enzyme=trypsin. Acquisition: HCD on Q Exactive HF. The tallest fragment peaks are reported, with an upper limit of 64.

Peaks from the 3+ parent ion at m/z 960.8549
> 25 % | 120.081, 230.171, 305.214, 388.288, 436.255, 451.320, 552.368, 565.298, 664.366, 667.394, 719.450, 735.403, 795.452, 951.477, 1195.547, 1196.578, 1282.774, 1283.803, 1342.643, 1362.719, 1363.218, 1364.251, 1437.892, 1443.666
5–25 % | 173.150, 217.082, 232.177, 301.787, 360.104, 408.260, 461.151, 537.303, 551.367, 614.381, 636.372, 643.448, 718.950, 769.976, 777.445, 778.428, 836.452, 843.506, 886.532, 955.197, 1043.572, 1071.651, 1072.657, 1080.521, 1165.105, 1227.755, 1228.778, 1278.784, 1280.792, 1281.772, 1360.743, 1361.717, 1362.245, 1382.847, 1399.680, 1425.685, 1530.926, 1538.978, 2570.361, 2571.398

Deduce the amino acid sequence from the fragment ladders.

With a charge of 3+, the precursor at m/z 960.8549 amounts to 2879.543 Da as a neutral molecule.

The y series is read from the C-terminus and starts from water plus a proton (19.018):
y1 451.320: +432.302 = K(+304.21)
y2 552.368: +101.048 = T
y3 667.394: +115.026 = D
y4 795.452: +128.058 = Q
y5 1227.755: +432.303 = K(+304.21)
y7 1437.892: +210.137 = a gap, perhaps L/I + P
Last y -> MH+ (whole peptide): 1442.66 = a gap, left open

Starting from a proton (1.007), the b series reads from the N-terminus:
b1 436.255: +435.248 = M with the terminal +304.21
b2 565.298: +129.043 = E
b3 664.366: +99.068 = V
b4 735.403: +71.037 = A
b5 836.452: +101.049 = T
b6 951.477: +115.025 = D
b7 1080.521: +129.044 = E
b8 1195.547: +115.026 = D
b10 1443.666: +248.119 = a gap, perhaps F + T

Combined: [TMTpro]-MEVATDED{248.119}{210.137}K[TMTpro]QDTK[TMTpro]. These steps give only the mass of each gap.

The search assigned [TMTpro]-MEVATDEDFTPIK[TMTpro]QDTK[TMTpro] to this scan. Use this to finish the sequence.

The gap of 248.119 is FT, calculated 248.116.
The gap of 210.137 is PI, calculated 210.137.
Calculated mass 2879.541 Da; observed 2879.543 Da.

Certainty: very high
Explained peaks: y1 (451.320), y2 (552.368), y3 (667.394), y4 (795.452), y5 (1227.755), y5^2+ (614.381), y7 (1437.892), y7^2+ (719.450), y8^2+ (769.976), y9^2+ (843.506), b1 (436.255), b2 (565.298), b3 (664.366), b4 (735.403), b5 (836.452), b6 (951.477), b7 (1080.521), b8 (1195.547), b10 (1443.666), b15^2+ (1165.105), y4-H2O (777.445), y4-NH3 (778.428), a1 (408.260), a2 (537.303), a3 (636.372), int TD (217.082), int DED (360.104), int TDED (461.151), int PIK[TMTpro] (643.448), int PIK[TMTpro]QD (886.532), immonium F (120.081), tag ion (305.214)